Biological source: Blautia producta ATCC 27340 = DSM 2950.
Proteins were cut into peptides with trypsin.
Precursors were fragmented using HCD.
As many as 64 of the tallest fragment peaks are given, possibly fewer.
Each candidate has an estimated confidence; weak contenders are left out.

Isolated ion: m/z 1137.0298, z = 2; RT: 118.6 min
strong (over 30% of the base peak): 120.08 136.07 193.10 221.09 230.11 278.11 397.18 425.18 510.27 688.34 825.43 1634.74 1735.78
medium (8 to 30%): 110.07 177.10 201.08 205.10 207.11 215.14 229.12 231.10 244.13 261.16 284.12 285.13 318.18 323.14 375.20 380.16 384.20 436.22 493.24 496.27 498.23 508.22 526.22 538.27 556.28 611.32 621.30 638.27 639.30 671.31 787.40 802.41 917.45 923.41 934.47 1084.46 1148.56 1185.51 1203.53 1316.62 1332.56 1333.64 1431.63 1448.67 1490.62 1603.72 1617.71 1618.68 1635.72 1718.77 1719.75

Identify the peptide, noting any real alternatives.
* GYGFITGEDGQDVFVHFSAIN (prob. 99%)

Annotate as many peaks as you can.
mz,ion
110.07,imm H
120.08,imm F
136.07,imm Y
177.10,internal-GF-CO
193.10,a2
205.10,internal-GF
215.14,internal-IT
221.09,b2
229.12,y2-NH3
261.16,internal-FI
278.11,b3
285.13,internal-HF
318.18,internal-GFI
384.20,internal-FVH
397.18,a4
425.18,b4
621.30,b6-H2O
639.30,b6
671.31,y6-NH3
688.34,y6
787.40,y7
917.45,y8-NH3
934.47,y8
1148.56,y10
1316.62,y12-NH3
1333.64,y12
1431.63,y13-NH3
1448.67,y13
1617.71,y15-NH3
1634.74,y15
1735.78,y16

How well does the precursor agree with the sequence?
Referenced to the computed m/z of 1137.0291, the error is +0.6 ppm.

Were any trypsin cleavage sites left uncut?
Missed cleavages: none.